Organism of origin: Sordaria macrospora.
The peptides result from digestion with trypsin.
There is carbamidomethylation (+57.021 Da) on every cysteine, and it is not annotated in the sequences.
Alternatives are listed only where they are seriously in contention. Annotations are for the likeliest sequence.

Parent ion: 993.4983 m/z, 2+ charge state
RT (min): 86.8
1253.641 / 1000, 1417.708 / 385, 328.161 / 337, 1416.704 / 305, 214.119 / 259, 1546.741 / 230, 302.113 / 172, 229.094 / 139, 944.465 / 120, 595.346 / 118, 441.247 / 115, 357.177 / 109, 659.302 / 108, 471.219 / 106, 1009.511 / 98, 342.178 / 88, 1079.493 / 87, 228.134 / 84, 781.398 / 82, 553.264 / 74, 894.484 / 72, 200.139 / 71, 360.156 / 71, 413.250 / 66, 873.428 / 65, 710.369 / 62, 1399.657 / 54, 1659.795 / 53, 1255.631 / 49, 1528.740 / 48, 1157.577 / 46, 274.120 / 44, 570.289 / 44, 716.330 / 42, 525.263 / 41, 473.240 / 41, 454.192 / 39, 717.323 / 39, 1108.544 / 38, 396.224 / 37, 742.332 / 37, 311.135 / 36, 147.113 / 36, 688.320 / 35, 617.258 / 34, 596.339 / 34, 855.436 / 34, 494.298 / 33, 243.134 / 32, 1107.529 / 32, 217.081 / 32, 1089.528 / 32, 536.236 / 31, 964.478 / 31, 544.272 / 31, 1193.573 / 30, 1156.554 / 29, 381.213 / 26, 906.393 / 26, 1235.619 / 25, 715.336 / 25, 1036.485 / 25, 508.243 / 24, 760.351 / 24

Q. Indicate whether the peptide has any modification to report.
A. No, none to report.

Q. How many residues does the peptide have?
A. Residues: 17.

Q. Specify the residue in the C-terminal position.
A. Lysine [K].

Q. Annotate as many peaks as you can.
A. 147.11 = y1 +K; 381.21 = y3 +AY; 494.30 = y4 +L; 595.35 = y5 +T; 710.37 = y6 +D; 894.48 = y8 +LA; 1009.51 = y9 +D; 1253.64 = y11 +PF; 1416.70 = y12 +Y; 214.12 = b2 +VN; 328.16 = b3 +N; 441.25 = b4 +L; 570.29 = b5 +E; 1235.62 = y11-H2O; 311.14 = b3-NH3; 553.26 = b5-NH3; 715.34 = b6-H2O; 716.33 = b6-NH3; 1659.80 = b15-NH3; 413.25 = a4; 200.14 = int. NL-CO; 217.08 = int. DT; 228.13 = int. NL; 229.09 = int. NN; 243.13 = int. LE; 342.18 = int. NNL; 357.18 = int. NLE; 360.16 = int. PFD; 471.22 = int. NNLE; 473.24 = int. PFDL; 659.30 = int. PFDLAD; 1417.71 = y12 13C

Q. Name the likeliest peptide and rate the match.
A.
#1 VNNLEYPFDLADTLAYK | very strong

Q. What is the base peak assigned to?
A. The annotation at m/z 1253.641 is y11, which stands for the last 11 residues (PFDLADTLAYK), charge 1+.

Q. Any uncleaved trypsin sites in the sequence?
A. No missed cleavages.

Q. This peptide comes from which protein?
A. Uncharacterized protein (SMACR_07629, A0A8S8ZY39), residues 311 to 327.